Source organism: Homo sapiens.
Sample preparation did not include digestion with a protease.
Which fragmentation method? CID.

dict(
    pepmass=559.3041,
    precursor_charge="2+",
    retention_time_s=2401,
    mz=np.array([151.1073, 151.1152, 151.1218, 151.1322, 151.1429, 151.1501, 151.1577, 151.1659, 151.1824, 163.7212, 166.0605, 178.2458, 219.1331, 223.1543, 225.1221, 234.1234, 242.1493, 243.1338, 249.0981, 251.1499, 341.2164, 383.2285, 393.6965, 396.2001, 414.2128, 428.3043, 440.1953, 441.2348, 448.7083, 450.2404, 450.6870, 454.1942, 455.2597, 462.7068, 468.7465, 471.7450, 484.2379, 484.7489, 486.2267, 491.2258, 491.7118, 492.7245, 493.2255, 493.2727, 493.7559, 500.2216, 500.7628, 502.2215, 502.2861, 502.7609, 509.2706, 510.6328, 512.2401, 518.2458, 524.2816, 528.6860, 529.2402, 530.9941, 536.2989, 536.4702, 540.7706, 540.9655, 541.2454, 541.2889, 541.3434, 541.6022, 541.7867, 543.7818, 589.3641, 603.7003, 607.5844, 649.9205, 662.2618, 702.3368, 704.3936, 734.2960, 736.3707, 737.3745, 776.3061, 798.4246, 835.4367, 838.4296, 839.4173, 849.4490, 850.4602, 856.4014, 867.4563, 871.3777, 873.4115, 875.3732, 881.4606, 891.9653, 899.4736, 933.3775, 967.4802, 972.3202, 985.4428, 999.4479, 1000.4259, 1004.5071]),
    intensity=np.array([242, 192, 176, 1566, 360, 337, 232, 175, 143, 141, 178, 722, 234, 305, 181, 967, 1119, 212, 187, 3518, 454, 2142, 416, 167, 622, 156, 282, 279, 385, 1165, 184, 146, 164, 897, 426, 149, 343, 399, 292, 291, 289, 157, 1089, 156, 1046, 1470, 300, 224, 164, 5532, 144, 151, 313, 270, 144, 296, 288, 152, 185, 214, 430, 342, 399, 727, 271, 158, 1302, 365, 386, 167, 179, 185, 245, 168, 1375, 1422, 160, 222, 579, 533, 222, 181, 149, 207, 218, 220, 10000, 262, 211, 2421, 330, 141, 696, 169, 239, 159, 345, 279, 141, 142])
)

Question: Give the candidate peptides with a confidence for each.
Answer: IHYDRITSL
Reliability: near certain

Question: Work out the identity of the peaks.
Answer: 219.1331 [y2+] | 589.3641 [y5+] | 704.3936 [y6+] | 867.4563 [y7+] | 1004.5071 [y8+] | 502.7609 [y8++] | 251.1499 [b2+] | 414.2128 [b3+] | 529.2402 [b4+] | 798.4246 [b6+] | 899.4736 [b7+] | 450.2404 [b7++] | 493.7559 [b8++] | 849.4490 [y7-H2O+] | 396.2001 [b3-H2O+] | 881.4606 [b7-H2O+] | 441.2348 [b7-H2O++] | 484.7489 [b8-H2O++] | 223.1543 [a2+]